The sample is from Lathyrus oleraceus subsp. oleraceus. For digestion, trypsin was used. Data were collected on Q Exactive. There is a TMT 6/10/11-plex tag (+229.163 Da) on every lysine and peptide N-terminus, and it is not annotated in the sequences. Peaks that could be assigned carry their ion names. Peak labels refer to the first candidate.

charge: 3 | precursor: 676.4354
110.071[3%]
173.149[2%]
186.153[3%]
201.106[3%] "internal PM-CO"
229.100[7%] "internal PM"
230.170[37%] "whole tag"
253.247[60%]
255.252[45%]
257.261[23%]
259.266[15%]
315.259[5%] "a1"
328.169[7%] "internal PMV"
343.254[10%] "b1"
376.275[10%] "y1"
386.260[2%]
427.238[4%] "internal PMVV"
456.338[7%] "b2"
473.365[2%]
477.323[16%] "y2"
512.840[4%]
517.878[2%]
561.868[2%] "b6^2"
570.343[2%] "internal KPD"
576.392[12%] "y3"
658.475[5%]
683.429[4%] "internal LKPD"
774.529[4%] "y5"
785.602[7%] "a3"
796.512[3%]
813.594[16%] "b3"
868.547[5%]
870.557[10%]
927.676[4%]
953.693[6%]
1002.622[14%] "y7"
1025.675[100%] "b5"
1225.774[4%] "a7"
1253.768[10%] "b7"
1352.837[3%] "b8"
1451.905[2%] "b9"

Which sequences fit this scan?
LLKPDPMVVVTK (99%)

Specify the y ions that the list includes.
y1, y2, y3, y5 and y7.

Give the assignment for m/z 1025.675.
For m/z 1025.675, the assignment is b5: the first 5 residues (LLKPD), charge 1+.

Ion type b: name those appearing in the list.
b1, b2, b3, b5, b6, b7, b8 and b9.